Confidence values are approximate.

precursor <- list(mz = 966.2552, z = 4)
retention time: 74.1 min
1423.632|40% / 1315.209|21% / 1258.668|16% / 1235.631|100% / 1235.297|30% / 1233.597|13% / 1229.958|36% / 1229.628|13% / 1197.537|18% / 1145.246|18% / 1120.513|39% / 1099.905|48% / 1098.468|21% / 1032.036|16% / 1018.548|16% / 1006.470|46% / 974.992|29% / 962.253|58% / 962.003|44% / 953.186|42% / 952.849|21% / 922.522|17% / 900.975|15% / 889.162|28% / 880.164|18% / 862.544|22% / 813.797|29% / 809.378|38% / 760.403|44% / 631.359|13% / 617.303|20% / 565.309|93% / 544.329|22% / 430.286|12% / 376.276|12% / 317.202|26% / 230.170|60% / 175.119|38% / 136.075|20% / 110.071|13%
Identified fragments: {"Y immonium": 136.075, "y1": 175.119, "tag ion": 230.170, "b1": 317.202, "b2": 430.286, "b3": 544.329, "y4": 565.309, "b4": 631.359, "b5": 760.403, "y6": 809.378, "b18^3": 813.797, "b20^3": 889.162, "b14^2": 900.975, "y23^3": 952.849, "y23^3+i": 953.186, "p-NH3^4": 962.003, "p-NH3^4+i": 962.253, "y15^2": 974.992, "b7": 1006.470, "b24^3": 1018.548, "y9": 1098.468, "b26^3": 1099.905, "b8": 1120.513, "y10": 1197.537, "b29^3": 1229.958, "b9": 1233.597, "y20^2": 1258.668, "y21^2": 1315.209, "y12": 1423.632}
Match: [TMT6plex]-SLNSEMDNILANLRLPAK[TMT6plex]PEVSSDEDVQYR
Estimated confidence: confident
Alternatives: n/a
Formula: C160[13C]8H275N43[15N]2O56S | Calculated mass: 3860.9984 Da | Matched intensity: 77% | Cleavages seen: 17 of 29 | Protein match: Trifunctional enzyme subunit alpha, mitochondrial (Hadha, Q8BMS1) | Location: 647-676 | Species: Mus musculus | Order not shown by the fragments: M6-D7, A11-R14, P16-K18, P19-E20, S22-D24, E25-D26, V27-Y29

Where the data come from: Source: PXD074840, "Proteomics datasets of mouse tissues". Sample origin: Mus musculus. Sample details: strain: C57BL/6N; sex: male and female mixed in TMT set. Proteolysis: trypsin. Mass spectrometer Orbitrap Exploris 240, fragmentation HCD.